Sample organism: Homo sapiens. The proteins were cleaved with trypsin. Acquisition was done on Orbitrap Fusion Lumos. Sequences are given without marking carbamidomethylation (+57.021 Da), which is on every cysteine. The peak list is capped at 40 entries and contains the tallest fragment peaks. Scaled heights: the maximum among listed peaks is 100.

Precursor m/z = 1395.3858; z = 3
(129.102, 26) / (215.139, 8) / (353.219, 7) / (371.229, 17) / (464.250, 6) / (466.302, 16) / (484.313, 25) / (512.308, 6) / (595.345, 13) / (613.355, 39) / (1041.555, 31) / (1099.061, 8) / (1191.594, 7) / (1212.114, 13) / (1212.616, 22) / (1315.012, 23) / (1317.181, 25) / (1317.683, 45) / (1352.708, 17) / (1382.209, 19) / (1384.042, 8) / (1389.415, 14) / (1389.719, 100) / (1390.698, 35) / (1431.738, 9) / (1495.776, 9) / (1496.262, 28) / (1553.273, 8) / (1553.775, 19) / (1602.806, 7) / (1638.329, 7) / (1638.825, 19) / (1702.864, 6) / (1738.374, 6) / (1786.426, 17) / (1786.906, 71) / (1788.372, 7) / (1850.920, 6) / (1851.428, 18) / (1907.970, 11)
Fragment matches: 1041.555 y17++ | 1099.061 y18++ +D | 1212.114 y20++ +PE | 1317.181 y22++ +PL | 1553.273 y26++ | 1602.806 y27++ +V | 1638.329 y28++ +A | 1850.920 y32++ | 371.229 b3 +EIK | 484.313 b4 +I | 613.355 b5 +E | 353.219 b3-H2O | 466.302 b4-H2O | 595.345 b5-H2O | 215.139 a2 | 1389.719 prec-NH3+++ | 1212.616 y20++ iso1 | 1317.683 y22++ iso1 | 1553.775 y26++ iso1 | 1638.825 y28++ iso1 | 1851.428 y32++ iso1
Leading candidate: EIKIEPAQAVDEVEPLPEDYYTRPVNLTEVTTLQQR (confidence 90%)
Mods: none | Source protein: Dynactin subunit 4 (DCTN4, Q9UJW0) | Protein positions: 213-248 | Species: Homo sapiens | Observed mass: 4183.136 Da